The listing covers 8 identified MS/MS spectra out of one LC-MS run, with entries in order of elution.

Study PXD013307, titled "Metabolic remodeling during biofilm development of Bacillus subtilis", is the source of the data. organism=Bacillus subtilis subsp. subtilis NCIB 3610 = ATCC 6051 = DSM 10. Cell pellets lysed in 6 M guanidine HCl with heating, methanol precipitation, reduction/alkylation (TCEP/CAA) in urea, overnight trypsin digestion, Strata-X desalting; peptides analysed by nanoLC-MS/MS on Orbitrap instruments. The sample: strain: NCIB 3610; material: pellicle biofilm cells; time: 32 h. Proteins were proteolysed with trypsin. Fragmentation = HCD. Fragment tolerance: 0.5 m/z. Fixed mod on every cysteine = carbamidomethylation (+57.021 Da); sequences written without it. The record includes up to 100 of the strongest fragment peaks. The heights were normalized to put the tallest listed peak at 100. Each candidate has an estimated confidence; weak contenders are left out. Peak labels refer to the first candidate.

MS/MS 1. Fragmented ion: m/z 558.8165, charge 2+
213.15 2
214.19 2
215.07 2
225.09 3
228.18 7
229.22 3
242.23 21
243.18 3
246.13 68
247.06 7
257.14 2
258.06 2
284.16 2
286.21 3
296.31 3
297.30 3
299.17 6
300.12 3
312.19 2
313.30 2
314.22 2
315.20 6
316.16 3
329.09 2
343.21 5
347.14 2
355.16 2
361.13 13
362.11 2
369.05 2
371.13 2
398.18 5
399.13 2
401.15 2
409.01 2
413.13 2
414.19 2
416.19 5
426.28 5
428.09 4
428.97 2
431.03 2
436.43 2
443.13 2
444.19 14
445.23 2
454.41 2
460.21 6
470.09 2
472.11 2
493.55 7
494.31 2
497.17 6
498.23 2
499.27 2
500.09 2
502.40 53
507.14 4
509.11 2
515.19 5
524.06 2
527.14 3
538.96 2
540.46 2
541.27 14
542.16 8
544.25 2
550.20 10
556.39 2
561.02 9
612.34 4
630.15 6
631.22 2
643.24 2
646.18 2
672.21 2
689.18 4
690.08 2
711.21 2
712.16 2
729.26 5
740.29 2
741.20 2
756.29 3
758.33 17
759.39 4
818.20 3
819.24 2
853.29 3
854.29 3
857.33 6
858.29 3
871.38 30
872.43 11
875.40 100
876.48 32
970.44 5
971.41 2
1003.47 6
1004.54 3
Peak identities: 225.09: b2-NH3, 228.18: y2-H2O, 242.23: b2, 246.13: y2, 299.17: b3, 343.21: y3-H2O, 361.13: y3, 362.11: y3 iso1, 460.21: y4, 502.40: y9²⁺, 544.25: y5-NH3, 756.29: b7, 853.29: b8-H2O, 854.29: b8-NH3, 857.33: y8-H2O, 871.38: b8, 872.43: b8 iso1, 875.40: y8, 876.48: y8 iso1, 970.44: b9, 971.41: b9 iso1, 1003.47: y9, 1004.54: y9 iso1
Likeliest peptide: IKGEQTVDVK, probability 0.99
Modified residues: none | Calculated monoisotopic mass: 1115.6186 Da | Residues the ladder does not order: E4-T6

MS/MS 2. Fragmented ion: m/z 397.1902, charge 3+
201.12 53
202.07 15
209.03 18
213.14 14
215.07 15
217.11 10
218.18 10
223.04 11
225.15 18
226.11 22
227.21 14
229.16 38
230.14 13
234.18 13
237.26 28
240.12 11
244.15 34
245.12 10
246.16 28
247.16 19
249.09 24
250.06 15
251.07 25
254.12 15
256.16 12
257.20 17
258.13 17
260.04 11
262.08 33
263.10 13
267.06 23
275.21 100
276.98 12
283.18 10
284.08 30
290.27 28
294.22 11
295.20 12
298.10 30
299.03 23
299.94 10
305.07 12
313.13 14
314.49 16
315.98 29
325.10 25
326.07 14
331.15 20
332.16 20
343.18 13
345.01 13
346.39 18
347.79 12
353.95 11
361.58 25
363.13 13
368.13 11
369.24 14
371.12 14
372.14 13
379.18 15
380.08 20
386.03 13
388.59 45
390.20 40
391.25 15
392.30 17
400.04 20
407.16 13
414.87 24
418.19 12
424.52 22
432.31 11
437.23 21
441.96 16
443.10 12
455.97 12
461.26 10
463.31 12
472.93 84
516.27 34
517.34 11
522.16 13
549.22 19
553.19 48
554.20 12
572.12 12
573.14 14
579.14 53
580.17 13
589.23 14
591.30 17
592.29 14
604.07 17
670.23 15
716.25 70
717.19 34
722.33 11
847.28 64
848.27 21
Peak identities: 246.16: b3, 275.21: y2, 343.18: b4, 390.20: y3, 391.25: y3 iso1, 472.93: y7²⁺, 516.27: y8²⁺, 522.16: b9²⁺, 553.19: y4, 554.20: y4 iso1, 716.25: y5, 717.19: y5 iso1, 847.28: y6, 848.27: y6 iso1
Likeliest peptide: SASPMYYDKK, probability 0.99
Modified residues: none | Calculated monoisotopic mass: 1188.5485 Da | Residues the ladder does not order: S1-A2

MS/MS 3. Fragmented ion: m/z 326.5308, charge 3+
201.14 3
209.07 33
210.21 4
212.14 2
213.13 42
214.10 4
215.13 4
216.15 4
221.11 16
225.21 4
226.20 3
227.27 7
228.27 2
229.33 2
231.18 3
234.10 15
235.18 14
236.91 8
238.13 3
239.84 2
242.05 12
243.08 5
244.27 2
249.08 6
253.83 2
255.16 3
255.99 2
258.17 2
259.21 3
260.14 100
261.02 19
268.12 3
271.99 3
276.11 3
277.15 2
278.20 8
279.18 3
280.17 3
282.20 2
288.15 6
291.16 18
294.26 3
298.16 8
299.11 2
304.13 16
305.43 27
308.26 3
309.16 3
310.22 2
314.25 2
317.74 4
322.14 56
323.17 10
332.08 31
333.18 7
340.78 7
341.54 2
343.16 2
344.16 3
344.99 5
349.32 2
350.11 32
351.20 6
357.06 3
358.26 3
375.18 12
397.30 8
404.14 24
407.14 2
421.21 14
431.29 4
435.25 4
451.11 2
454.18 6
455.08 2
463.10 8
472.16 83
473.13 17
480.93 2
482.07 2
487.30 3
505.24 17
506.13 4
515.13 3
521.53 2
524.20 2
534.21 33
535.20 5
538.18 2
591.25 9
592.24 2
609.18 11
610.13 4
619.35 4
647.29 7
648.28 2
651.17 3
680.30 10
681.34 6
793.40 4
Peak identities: 242.05: y2-H2O, 260.14: y2, 298.16: b3, 305.43: y5²⁺, 375.18: y3, 397.30: y7²⁺, 472.16: y4, 473.13: y4 iso1, 591.25: y5-H2O, 609.18: y5, 610.13: y5 iso1, 680.30: y6, 681.34: y6 iso1, 793.40: y7
Likeliest peptide: AILAHPDIK, probability 0.99
Modified residues: none | Calculated monoisotopic mass: 976.5706 Da | Residues the ladder does not order: A1-I2, I8-K9

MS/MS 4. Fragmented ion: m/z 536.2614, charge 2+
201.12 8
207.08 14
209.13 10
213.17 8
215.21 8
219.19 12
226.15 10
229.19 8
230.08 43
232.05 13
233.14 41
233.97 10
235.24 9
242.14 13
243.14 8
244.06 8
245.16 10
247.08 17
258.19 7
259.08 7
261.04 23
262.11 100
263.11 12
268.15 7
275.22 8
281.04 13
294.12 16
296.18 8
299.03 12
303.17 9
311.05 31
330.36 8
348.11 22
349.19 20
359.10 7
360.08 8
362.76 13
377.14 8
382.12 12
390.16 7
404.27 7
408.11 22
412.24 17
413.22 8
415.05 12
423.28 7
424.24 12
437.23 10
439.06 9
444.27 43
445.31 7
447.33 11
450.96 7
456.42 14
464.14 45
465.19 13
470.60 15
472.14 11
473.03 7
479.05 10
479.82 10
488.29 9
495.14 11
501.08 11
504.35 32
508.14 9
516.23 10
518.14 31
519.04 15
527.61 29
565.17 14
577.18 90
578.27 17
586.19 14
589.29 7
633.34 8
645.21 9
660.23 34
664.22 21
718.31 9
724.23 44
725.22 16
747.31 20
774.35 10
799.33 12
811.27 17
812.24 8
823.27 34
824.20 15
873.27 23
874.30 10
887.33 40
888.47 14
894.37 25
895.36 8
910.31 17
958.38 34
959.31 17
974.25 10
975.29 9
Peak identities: 262.11: y2, 348.11: b3, 359.10: y3-H2O, 360.08: y3-NH3, 362.76: y6²⁺, 377.14: y3, 444.27: y7²⁺, 464.14: y4, 465.19: y4 iso1, 495.14: b4, 577.18: y5, 578.27: y5 iso1, 724.23: y6, 725.22: y6 iso1, 887.33: y7, 888.47: y7 iso1, 958.38: y8, 959.31: y8 iso1
Likeliest peptide: IAYM(+15.99)LSDSR, probability 0.99
Modified residues: oxidation on M4 | Calculated monoisotopic mass: 1070.5066 Da | Residues the ladder does not order: S8-R9

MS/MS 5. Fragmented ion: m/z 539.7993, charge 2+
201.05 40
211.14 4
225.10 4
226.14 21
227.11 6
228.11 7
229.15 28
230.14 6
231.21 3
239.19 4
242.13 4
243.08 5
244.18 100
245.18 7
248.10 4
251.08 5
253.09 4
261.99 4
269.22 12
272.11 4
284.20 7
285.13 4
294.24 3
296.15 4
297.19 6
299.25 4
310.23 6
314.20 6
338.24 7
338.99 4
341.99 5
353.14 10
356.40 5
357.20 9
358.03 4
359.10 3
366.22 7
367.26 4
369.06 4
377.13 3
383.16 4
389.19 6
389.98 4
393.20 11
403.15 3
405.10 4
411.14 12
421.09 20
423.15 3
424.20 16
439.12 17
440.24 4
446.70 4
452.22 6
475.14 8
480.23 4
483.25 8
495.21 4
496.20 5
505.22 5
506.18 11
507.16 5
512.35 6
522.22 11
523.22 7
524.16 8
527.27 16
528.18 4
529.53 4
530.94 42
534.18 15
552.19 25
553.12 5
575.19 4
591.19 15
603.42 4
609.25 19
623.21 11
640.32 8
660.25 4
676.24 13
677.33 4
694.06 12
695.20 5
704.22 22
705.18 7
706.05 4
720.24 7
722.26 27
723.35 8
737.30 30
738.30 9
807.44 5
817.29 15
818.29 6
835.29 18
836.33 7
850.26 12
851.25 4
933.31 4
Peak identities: 226.14: y2-H2O, 244.18: y2, 357.20: y3, 411.14: a4, 421.09: b4-H2O, 439.12: b4, 440.24: b4 iso1, 527.27: y5, 528.18: y5 iso1, 530.94: precursor-H2O²⁺, 534.18: b5-H2O, 552.19: b5, 553.12: b5 iso1, 591.19: b6-H2O, 609.25: b6, 640.32: y6, 704.22: b7-H2O, 705.18: b7-H2O iso1, 722.26: b7, 723.35: b7 iso1, 817.29: b8-H2O, 818.29: b8-H2O iso1, 835.29: b8, 836.33: b8 iso1
Likeliest peptide: EGDHIGILPK, probability 0.99
Modified residues: none | Calculated monoisotopic mass: 1077.5819 Da | Residues the ladder does not order: E1-H4, P9-K10

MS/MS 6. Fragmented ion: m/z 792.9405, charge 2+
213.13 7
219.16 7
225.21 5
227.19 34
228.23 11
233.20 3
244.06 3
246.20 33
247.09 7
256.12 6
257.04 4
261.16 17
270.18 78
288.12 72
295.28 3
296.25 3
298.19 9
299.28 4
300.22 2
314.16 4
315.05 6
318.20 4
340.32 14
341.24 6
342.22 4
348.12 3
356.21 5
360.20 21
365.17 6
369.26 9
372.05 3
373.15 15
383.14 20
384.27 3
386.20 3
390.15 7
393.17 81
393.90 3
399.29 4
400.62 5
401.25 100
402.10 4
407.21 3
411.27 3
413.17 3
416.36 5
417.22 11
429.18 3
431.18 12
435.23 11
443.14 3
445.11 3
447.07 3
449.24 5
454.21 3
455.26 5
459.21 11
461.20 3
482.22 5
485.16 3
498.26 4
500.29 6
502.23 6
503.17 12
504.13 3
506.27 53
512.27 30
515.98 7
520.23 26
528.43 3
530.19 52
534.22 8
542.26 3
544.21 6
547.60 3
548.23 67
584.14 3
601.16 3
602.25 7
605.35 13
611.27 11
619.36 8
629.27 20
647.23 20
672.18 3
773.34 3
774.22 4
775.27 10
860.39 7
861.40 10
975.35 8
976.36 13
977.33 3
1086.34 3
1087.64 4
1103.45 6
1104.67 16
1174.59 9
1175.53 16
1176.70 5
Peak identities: 227.19: b2, 270.18: y2-H2O, 288.12: y2, 340.32: b3, 393.17: b4-H2O, 399.29: y3-NH3, 411.27: b4, 416.36: y3, 431.18: y7²⁺, 482.22: b5, 544.21: y4, 773.34: y6, 860.39: y7, 1174.59: y10
Likeliest peptide: LLLAAQDSTQQQIR, probability 0.99
Modified residues: none | Calculated monoisotopic mass: 1583.8631 Da | Residues the ladder does not order: Q6-D7, T9-Q10, I13-R14

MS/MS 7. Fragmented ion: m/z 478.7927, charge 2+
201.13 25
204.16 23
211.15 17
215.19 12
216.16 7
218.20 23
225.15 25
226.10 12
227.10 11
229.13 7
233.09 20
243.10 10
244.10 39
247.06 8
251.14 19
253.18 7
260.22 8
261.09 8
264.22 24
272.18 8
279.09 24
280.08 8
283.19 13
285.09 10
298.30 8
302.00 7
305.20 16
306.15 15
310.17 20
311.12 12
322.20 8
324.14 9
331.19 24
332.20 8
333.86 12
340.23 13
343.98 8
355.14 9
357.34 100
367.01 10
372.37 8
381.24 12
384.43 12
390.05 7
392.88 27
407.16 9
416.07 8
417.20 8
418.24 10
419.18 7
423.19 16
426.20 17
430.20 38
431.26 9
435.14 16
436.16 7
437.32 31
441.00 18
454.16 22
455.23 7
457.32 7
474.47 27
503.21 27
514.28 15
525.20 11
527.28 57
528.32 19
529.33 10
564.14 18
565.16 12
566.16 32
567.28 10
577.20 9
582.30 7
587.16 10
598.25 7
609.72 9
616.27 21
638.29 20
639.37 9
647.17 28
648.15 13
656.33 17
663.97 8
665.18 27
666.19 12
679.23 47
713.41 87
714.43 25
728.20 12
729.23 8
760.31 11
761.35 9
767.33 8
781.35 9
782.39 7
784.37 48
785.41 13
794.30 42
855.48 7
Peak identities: 243.10: y2-NH3 or y5-H2O²⁺, 244.10: b3, 260.22: y2, 357.34: y7²⁺, 454.16: b5, 455.23: b5 iso1, 503.21: y5, 616.27: y6, 679.23: b8-H2O, 713.41: y7, 714.43: y7 iso1, 767.33: y8-NH3, 784.37: y8, 785.41: y8 iso1, 855.48: y9
Likeliest peptide: TAAPLSGVIK, probability 0.99
Modified residues: none | Calculated monoisotopic mass: 955.5702 Da | Residues the ladder does not order: S6-V8, I9-K10

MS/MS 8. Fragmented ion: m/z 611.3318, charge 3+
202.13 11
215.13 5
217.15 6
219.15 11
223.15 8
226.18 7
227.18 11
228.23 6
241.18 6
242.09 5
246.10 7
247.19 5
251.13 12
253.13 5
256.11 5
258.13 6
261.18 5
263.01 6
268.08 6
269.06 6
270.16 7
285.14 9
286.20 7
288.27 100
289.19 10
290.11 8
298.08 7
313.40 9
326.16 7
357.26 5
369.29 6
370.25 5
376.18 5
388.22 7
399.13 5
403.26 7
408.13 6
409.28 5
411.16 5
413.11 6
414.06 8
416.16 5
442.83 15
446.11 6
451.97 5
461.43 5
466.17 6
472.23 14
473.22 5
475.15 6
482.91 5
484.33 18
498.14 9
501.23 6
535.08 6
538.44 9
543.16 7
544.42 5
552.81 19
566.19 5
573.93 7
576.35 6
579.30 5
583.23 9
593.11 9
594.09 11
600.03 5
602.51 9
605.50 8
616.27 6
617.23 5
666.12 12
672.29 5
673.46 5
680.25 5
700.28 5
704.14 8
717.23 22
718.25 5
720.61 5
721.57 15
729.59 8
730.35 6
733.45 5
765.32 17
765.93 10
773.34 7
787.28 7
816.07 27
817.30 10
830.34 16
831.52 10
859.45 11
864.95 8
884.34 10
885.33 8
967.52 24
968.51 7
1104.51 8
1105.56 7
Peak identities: 202.13: b2, 285.14: b3-H2O, 288.27: y2, 403.26: y3, 552.81: y9²⁺, 605.50: precursor-H2O³⁺, 616.27: y5, 666.12: y11²⁺ or b12²⁺, 717.23: y6, 718.25: y6 iso1, 765.32: y13²⁺, 816.07: y14²⁺, 830.34: y7, 831.52: y7 iso1, 859.45: y15²⁺, 967.52: y8, 968.51: y8 iso1, 1104.51: y9, 1105.56: y9 iso1
Likeliest peptide: NSTAQLLHHITNVDIR, probability 0.99
Modified residues: none | Calculated monoisotopic mass: 1830.9700 Da | Residues the ladder does not order: A4-L7, N12-V13, I15-R16